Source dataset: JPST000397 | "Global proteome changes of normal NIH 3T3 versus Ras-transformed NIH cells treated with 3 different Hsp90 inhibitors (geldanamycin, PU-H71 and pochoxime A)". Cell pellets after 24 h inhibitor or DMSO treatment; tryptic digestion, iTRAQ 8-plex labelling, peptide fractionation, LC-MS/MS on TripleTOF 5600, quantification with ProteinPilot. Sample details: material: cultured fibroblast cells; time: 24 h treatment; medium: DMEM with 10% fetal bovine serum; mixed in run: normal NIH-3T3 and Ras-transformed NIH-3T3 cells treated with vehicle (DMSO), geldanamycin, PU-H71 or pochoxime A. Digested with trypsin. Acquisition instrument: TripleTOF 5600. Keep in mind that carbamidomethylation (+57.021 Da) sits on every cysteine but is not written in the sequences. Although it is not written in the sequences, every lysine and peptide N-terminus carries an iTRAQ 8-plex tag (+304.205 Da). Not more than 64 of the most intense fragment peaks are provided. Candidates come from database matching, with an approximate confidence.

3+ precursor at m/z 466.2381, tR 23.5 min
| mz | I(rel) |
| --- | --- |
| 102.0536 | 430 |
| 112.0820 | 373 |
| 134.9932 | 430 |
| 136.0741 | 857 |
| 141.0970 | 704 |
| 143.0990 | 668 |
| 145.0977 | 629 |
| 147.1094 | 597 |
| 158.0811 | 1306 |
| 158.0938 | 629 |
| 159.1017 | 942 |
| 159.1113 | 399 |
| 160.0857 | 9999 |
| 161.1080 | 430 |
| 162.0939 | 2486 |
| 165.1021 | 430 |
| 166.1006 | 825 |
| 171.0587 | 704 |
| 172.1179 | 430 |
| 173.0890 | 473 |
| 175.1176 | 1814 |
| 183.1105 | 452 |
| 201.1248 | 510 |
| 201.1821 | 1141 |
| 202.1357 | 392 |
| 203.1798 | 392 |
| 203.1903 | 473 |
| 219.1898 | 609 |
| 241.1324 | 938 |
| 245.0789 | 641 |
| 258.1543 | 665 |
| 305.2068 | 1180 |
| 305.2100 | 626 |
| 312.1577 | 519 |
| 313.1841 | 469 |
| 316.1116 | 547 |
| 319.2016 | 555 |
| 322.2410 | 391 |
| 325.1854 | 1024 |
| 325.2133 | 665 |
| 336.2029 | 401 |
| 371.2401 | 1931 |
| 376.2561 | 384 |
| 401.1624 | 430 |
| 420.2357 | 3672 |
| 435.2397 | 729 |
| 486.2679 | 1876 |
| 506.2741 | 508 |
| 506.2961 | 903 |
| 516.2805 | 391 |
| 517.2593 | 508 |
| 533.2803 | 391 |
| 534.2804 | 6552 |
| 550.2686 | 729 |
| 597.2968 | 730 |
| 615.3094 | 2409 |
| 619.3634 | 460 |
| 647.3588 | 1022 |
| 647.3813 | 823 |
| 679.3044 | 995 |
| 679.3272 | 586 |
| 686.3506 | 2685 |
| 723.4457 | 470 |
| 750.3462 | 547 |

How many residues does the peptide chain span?
9 residues.

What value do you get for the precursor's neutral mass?
From (m/z − 1.00728) × 3 we get 1395.692 Da.

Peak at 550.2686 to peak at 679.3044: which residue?
Observed 129.0358, residue mass 129.0426, matched to glutamate (E).

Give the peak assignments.
y1: 175.1176
y3: 435.2397
y4: 550.2686
y5: 679.3044
y6: 750.3462
b1: 420.2357
b2: 534.2804
b3: 647.3588
y1-17: 158.0938
y2-64: 258.1543
y3-64: 371.2401
y4-64: 486.2679
y5-64: 615.3094
b2-18: 516.2805
b2-17: 517.2593
a2: 506.2961
a3: 619.3634
int(AED): 316.1116
immonium E: 102.0536
tag ion: 305.2100

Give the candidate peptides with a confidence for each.
1. DNLAEDIM[Oxidation]R, almost certain, 99%

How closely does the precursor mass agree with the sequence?
Against the calculated m/z of 466.2396, the error is -3.3 ppm.

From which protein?
Vimentin (Vim, P20152), residues 176 to 184.

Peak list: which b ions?
b1, b2 and b3.